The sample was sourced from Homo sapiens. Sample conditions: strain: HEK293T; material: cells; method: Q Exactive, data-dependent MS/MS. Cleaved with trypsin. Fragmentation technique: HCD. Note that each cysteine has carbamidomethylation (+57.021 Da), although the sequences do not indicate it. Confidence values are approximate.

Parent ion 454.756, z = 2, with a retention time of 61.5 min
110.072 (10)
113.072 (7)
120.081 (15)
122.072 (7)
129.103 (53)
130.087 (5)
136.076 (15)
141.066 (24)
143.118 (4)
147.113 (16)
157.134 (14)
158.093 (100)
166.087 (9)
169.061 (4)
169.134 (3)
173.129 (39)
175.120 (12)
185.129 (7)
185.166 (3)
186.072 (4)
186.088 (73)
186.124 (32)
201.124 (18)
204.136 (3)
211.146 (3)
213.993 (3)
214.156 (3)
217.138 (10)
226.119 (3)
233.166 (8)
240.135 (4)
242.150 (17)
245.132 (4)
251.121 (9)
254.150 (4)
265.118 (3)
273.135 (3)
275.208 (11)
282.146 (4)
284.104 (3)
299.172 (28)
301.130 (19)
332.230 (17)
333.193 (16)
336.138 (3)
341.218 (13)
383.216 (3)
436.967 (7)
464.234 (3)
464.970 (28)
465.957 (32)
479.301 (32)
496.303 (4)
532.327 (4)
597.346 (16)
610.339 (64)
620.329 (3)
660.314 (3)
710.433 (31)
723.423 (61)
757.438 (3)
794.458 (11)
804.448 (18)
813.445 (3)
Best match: NAIMFGKK - 0.99
Modified residues: none | Theoretical neutral mass: 907.4950 Da | Cleavages seen: 7 of 7 | Protein match: FACT complex subunit SPT16 (SUPT16H, Q9Y5B9) | Residues: 726-733 | Measured neutral mass: 907.497 Da
Annotated peaks: 120.081 is immonium F | 129.103 is y1-H2O | 130.087 is y1-NH3 | 147.113 is y1 | 157.134 is int(AI-CO) | 158.093 is a2 | 169.061 is b2-NH3 | 185.129 is int(AI) | 186.088 is b2 | 186.124 is int(GK) | 217.138 is int(IM-CO) | 245.132 is int(IM) | 275.208 is y2 | 282.146 is b3-NH3 | 299.172 is b3 | 332.230 is y3 | 333.193 is int(FGK) | 336.138 is int(MFG) | 464.234 is int(MFGK) | 479.301 is y4 | 610.339 is y5 | 723.423 is y6 | 794.458 is y7